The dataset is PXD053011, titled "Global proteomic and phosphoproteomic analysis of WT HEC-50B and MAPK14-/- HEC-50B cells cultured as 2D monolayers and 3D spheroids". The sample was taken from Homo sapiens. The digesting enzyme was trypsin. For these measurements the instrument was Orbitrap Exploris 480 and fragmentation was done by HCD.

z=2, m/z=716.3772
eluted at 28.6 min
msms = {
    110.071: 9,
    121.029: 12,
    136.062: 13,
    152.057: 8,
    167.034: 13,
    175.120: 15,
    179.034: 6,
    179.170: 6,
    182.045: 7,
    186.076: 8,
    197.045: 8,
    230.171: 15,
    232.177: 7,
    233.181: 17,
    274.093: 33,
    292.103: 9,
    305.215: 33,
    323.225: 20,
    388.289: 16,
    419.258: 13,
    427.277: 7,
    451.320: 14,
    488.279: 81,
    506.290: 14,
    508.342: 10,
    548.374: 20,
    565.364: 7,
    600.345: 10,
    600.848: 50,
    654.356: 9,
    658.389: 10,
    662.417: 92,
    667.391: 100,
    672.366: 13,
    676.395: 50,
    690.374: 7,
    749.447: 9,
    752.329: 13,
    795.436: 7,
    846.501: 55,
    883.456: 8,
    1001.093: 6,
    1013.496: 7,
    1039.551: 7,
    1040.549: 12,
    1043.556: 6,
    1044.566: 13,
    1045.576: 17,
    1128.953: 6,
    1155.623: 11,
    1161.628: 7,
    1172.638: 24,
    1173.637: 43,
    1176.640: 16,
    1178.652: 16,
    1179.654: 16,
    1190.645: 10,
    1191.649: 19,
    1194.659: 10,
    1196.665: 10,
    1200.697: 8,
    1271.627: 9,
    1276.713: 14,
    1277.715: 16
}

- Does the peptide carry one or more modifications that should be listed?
  Yes, the peptide is modified: a TMTpro tag on the N-terminus, phosphorylation on S2 and a TMTpro tag on K8.

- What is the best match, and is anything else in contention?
  (tmtpro)-NS(ph)PSPGGK(tmtpro), very high

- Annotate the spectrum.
  451.320 y1, 508.342 y2, 565.364 y3, 662.417 y4, 749.447 y5, 846.501 y6, 1013.496 y7, 419.258 b1, 488.279 b2-98, 672.366 b4-98, 752.329 b4-18, 883.456 b7-98, 667.391 parent-98^2, 305.215 intact tag

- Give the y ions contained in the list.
  y1, y2, y3, y4, y5, y6 and y7.

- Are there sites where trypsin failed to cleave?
  Zero.

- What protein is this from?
  Transmembrane protein 53 (TMEM53, Q6P2H8), residues 22 to 29.

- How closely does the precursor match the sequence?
  Calculated m/z: 716.3781; error: -1.2 ppm.